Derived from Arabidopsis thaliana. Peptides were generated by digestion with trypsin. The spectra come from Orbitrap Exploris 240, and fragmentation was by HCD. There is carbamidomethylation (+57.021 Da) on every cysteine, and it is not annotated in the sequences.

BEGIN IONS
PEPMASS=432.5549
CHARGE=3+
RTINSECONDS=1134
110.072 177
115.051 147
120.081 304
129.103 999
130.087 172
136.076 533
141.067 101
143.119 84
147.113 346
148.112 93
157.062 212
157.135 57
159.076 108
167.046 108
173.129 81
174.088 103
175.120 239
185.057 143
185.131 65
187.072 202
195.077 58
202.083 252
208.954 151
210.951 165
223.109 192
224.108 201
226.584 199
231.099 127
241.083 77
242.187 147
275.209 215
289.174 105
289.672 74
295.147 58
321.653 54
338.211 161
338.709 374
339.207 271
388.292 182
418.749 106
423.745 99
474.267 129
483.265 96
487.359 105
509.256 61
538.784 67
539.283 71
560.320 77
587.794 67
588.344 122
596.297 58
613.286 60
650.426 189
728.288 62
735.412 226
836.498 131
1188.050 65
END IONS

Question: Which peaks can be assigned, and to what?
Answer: 147.113 y1+; 275.209 y2+; 388.292 y3+; 487.359 y4+; 650.426 y5+; 836.498 y7+; 418.749 y7++; 483.265 y8++; 202.083 b2+; 129.103 y1-H2O+; 130.087 y1-NH3+; 474.267 y8-H2O++; 538.784 y9-H2O++; 539.283 y9-NH3++; 596.297 y10-NH3++; 185.057 b2-NH3+; 174.088 a2+; 136.076 Imm-Y

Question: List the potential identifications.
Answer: SNEEGEYVLKK
Confidence in the match: 99%
Runners-up: n/a